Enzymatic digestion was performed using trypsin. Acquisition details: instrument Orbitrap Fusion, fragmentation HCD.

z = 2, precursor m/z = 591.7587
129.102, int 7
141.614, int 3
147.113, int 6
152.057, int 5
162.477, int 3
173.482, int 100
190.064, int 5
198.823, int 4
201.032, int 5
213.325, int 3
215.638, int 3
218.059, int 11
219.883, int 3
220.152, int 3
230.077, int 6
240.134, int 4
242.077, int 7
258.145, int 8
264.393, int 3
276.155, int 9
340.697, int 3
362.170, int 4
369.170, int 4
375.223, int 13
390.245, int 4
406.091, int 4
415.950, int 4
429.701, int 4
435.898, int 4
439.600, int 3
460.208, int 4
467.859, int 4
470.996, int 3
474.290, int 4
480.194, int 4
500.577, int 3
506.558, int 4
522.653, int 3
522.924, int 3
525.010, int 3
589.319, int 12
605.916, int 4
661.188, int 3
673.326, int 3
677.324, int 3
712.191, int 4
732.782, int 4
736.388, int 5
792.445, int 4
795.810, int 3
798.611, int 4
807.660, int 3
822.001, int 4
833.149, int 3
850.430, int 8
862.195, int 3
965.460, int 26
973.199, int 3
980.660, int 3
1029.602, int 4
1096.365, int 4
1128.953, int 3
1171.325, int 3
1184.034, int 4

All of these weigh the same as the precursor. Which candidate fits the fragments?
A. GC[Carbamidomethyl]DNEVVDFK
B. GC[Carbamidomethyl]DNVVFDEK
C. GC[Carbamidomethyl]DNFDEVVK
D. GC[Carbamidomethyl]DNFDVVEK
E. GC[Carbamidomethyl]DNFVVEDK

GC[Carbamidomethyl]DNFDVVEK, labeled D. Match counts for b and y ions: 5 for A, 6 for B, 7 for C, 9 for D and 6 for E.

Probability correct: 99%
Fragment ions:
| m/z | ion |
|---|---|
| 129.102 | y1-H2O |
| 147.113 | y1 |
| 190.064 | a2 |
| 218.059 | b2 |
| 258.145 | y2-H2O |
| 276.155 | y2 |
| 362.170 | int. FDV |
| 375.223 | y3 |
| 474.290 | y4 |
| 589.319 | y5 |
| 736.388 | y6 |
| 850.430 | y7 |
| 965.460 | y8 |